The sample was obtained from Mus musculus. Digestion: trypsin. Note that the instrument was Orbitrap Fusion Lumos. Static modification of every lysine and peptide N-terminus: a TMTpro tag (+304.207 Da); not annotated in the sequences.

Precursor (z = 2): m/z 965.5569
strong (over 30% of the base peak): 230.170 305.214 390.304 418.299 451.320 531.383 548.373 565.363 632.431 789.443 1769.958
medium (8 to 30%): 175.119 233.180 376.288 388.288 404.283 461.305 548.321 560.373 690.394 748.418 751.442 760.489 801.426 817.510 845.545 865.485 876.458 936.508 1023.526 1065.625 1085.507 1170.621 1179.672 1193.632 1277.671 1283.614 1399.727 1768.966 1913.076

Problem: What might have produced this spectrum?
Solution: LLTQGFTNWNK (99%)

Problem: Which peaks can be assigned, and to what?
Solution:
tag ion: 305.214
a1: 390.304
b1: 418.299
y1: 451.320
b2: 531.383
y2: 565.363
b3: 632.431
y3: 751.442
b4: 760.489
b5: 817.510
y4: 865.485
b7: 1065.625
y7: 1170.621
b8: 1179.672
y9: 1399.727

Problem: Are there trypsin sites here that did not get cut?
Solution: None present.

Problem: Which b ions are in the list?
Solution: b1, b2, b3, b4, b5, b7 and b8.